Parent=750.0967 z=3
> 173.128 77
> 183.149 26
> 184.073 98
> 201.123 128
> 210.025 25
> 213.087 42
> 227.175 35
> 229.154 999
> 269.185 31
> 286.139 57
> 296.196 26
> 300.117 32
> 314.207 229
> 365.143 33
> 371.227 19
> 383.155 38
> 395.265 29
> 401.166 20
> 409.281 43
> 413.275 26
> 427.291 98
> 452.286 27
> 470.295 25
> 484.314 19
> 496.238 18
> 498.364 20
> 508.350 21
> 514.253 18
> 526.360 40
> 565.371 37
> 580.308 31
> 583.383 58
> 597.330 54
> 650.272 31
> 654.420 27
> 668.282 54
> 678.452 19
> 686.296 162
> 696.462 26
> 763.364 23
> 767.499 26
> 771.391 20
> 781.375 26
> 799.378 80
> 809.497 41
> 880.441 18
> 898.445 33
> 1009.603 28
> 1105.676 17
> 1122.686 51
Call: SLILVGLAQNLPDSTLGDLVPL
Confidence: probable
Alternatives: none
Modified residues: none | Molecular formula: C102H174N24O32 | Calculated mass: 2247.2726 Da | Error: -1.9 ppm | Bonds covered: 10 of 21 | Termini: one end was not made by the enzyme
Fragment assignments: 173.128 a2 | 201.123 b2 | 213.087 PD internal | 227.175 LI internal | 229.154 y2 | 286.139 LGD internal | 296.196 b3-H2O | 300.117 PDS internal | 314.207 b3 | 401.166 PDST internal | 409.281 b4-H2O | 427.291 b4 | 498.364 a5 | 508.350 b5-H2O | 514.253 PDSTL internal | 526.360 b5 | 565.371 b6-H2O | 583.383 b6 | 678.452 b7-H2O | 696.462 b7 | 767.499 b8 | 1009.603 b10 | 1122.686 b11

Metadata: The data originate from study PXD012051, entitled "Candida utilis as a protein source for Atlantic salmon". Taxon: Salmo salar. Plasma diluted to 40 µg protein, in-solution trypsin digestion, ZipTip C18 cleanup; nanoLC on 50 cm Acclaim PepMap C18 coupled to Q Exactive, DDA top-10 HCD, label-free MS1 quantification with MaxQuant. Experimental condition: material: blood plasma. For digestion, trypsin was used. Data acquired on Q Exactive.